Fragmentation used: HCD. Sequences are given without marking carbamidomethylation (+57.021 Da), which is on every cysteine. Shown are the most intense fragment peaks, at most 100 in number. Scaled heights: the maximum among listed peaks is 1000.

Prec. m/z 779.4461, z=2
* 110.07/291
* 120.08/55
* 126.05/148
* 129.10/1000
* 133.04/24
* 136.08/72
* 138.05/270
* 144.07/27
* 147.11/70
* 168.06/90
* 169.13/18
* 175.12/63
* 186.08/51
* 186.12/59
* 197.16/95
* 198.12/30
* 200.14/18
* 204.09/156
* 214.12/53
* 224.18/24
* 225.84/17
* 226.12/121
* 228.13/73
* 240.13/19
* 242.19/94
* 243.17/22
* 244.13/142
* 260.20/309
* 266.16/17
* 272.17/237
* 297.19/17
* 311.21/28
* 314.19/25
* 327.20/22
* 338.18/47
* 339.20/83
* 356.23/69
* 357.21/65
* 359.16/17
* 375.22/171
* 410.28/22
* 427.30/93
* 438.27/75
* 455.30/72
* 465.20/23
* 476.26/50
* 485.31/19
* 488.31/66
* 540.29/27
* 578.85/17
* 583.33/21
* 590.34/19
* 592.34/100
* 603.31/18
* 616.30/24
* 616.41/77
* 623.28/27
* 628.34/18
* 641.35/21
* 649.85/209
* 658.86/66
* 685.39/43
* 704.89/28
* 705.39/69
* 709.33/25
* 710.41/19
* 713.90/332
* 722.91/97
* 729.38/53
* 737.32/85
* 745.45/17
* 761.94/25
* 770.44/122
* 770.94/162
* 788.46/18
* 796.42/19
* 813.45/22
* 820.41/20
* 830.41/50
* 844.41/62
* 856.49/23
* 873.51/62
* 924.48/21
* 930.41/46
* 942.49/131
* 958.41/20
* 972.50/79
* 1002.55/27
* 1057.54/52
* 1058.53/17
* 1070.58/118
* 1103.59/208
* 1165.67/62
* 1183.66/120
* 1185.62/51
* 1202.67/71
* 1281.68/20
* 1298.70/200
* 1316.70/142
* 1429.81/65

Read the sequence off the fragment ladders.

A precursor at m/z 779.4461 with charge 2+ means a neutral mass of 1556.878 Da.

The y ladder begins at 19.018 (water plus a proton) and is read from the C-terminus:
y2 260.20: +241.18 = a gap (could be K + L/I, in either order)
y3 375.22: +115.02 = D
y4 488.31: +113.09 = L/I
y5 616.41: +128.10 = K
y6 745.45: +129.04 = E
y7 873.51: +128.06 = Q
y8 1002.55: +129.04 = E
y9 1103.59: +101.04 = T
y10 1202.67: +99.08 = V
y11 1316.70: +114.03 = N
MH+ - last y ion: 241.18 = a gap (could be K + L/I, in either order)

b ions: N-terminus first, starting mass one proton (1.007):
b2 242.19: +241.18 = a gap (could be K + L/I, in either order)
b3 356.23: +114.04 = N
b4 455.30: +99.07 = V
b6 685.39: +230.09 = a gap (could be E + T, or M + V, in either order)
b7 813.45: +128.06 = Q
b8 942.49: +129.04 = E
b9 1070.58: +128.09 = K
b10 1183.66: +113.08 = L/I
b11 1298.70: +115.04 = D
Difference between MH+ less water and the last b ion: 241.17 = a gap (could be K + L/I, in either order)

Partial sequence: (241.18 Da)NVTEQEKLD(241.18 Da). L = Leu or Ile.

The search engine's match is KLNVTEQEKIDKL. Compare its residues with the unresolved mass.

KL weighs 241.179, for the gap of 241.18.
KL weighs 241.179, for the gap of 241.18.
Peptide mass: 1556.877 Da (calculated).

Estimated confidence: secure
Assigned peaks: 186.12 NV-CO internal, 200.14 LN-CO internal, 214.12 NV internal, 224.18 b2-H2O, 228.13 LN internal, 242.19 b2, 243.17 y2-NH3, 244.13 DK internal, 260.20 y2, 327.20 LNV internal, 339.20 b3-NH3, 356.23 b3, 357.21 y3-H2O, 359.16 TEQ internal, 375.22 y3, 427.30 a4, 438.27 b4-NH3, 455.30 b4, 485.31 KIDK internal, 488.31 y4, 583.33 b10-H2O++, 592.34 b10++, 616.41 y5, 641.35 b11-NH3++, 649.85 b11++, 658.86 y11++, 685.39 b6, 704.89 b12-H2O++, 705.39 b12-NH3++, 713.90 b12++, 745.45 y6, 770.44 p-H2O++, 770.94 p-NH3++, 796.42 b7-NH3, 813.45 b7, 856.49 y7-NH3, 873.51 y7, 924.48 b8-H2O, 942.49 b8, 1002.55 y8, 1070.58 b9, 1103.59 y9, 1165.67 b10-H2O, 1183.66 b10, 1185.62 y10-NH3, 1202.67 y10, 1281.68 b11-NH3, 1298.70 b11, 1316.70 y11, 1429.81 y12